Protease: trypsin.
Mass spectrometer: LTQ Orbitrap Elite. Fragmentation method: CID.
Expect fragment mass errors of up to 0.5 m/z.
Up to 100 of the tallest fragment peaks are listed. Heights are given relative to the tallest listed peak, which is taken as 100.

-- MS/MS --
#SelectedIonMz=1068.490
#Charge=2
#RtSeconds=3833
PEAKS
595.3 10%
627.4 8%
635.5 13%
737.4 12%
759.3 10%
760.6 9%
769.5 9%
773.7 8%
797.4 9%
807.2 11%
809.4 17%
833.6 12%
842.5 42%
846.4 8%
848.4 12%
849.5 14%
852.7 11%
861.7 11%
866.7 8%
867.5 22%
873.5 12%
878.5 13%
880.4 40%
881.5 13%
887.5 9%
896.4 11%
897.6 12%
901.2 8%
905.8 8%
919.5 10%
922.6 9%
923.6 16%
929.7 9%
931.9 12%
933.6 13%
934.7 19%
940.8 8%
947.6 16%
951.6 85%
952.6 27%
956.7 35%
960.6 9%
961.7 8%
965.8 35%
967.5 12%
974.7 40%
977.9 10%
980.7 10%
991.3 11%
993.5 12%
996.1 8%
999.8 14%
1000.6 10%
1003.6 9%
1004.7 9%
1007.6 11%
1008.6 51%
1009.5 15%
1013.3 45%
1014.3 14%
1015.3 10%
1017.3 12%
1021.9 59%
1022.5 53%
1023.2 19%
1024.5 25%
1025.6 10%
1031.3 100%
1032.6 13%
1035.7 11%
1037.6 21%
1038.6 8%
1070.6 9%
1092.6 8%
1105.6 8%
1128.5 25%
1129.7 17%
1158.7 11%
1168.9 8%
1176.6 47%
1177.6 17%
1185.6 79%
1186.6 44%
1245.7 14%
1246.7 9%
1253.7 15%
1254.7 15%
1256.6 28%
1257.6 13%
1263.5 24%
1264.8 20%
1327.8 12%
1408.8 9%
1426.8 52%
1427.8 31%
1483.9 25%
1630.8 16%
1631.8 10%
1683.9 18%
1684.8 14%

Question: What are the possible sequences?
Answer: TLHPDNMAAGPASYGFTDTLG [very high, 99%]

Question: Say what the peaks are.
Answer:
| m/z | ion |
|---|---|
| 873.5 | y8+ |
| 960.6 | y9+ +S |
| 1031.3 | y10+ +A |
| 1128.5 | y11+ +P |
| 1185.6 | y12+ +G |
| 1256.6 | y13+ +A |
| 1327.8 | y14+ +A |
| 809.4 | b7+ |
| 880.4 | b8+ +A |
| 951.6 | b9+ +A |
| 1008.6 | b10+ +G |
| 1105.6 | b11+ +P |
| 1176.6 | b12+ +A |
| 1263.5 | b13+ +S |
| 1426.8 | b14+ +Y |
| 1483.9 | b15+ +G |
| 1630.8 | b16+ +F |
| 974.7 | b19++ +TDT |
| 933.6 | b9-H2O+ |
| 1245.7 | b13-H2O+ |
| 1408.8 | b14-H2O+ |
| 881.5 | b8+ isotope |
| 952.6 | b9+ isotope |
| 1009.5 | b10+ isotope |
| 1129.7 | y11+ isotope |
| 1177.6 | b12+ isotope |
| 1186.6 | y12+ isotope |
| 1246.7 | b13-H2O+ isotope |
| 1257.6 | y13+ isotope |
| 1427.8 | b14+ isotope |
| 1631.8 | b16+ isotope |

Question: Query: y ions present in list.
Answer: y8, y9, y10, y11, y12, y13 and y14.

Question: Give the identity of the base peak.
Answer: m/z 1031.3: y10+, the last 10 residues (ASYGFTDTLG), charge 1+.